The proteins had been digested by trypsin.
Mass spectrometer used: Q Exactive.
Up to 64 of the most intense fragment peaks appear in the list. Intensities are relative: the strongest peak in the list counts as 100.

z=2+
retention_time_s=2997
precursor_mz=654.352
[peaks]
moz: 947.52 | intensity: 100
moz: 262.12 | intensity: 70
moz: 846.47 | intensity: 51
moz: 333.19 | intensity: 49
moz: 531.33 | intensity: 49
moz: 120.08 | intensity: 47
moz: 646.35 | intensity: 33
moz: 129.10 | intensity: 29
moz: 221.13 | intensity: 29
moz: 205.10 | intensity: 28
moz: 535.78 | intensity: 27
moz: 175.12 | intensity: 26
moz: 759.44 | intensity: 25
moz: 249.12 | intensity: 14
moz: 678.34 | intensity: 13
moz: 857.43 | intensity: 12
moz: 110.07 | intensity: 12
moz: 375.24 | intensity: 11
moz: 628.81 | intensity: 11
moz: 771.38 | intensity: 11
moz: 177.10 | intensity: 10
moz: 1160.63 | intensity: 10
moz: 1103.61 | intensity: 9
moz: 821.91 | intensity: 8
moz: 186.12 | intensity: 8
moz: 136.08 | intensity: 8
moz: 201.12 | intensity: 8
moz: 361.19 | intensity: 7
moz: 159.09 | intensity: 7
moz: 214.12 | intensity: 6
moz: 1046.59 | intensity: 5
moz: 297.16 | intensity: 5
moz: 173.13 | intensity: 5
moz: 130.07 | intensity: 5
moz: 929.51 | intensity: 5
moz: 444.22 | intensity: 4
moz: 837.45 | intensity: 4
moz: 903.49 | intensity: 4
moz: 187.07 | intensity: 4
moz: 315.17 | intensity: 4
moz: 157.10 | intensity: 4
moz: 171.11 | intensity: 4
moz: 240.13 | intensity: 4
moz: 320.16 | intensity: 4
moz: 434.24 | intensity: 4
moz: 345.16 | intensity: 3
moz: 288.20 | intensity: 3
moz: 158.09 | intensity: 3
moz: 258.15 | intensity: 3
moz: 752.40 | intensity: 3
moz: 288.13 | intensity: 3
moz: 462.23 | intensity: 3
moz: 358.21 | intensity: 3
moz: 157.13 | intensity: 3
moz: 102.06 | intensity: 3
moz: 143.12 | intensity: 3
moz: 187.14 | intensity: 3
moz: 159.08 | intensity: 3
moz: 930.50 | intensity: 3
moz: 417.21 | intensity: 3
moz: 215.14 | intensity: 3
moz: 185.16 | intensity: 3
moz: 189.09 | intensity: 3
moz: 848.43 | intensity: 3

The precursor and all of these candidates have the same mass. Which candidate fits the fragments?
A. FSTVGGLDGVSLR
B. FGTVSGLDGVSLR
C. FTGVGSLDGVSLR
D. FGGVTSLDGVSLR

Answer: D
The b and y ion matches total 7 for A, 10 for B, 11 for C and 15 for D.

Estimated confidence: 99%
Peaks accounted for: 947.52 y9; 262.12 b3; 846.47 y8; 333.19 a4; 531.33 y5; 120.08 F immonium; 646.35 y6; 129.10 int(GV-28); 205.10 b2; 175.12 y1; 759.44 y7; 375.24 y3; 177.10 a2; 1160.63 y12; 1103.61 y11; 201.12 int(VT); 361.19 b4; 214.12 int(GGV); 1046.59 y10; 173.13 int(VT-28); 929.51 y9-18; 444.22 b5-18; 315.17 y6-17(2+); 157.10 int(GV); 240.13 int(GVT-18); 434.24 a5; 288.20 y2; 158.09 y1-17; 258.15 int(GVT); 462.23 b5; 358.21 y3-17; 930.50 y9-17; 189.09 int(TS)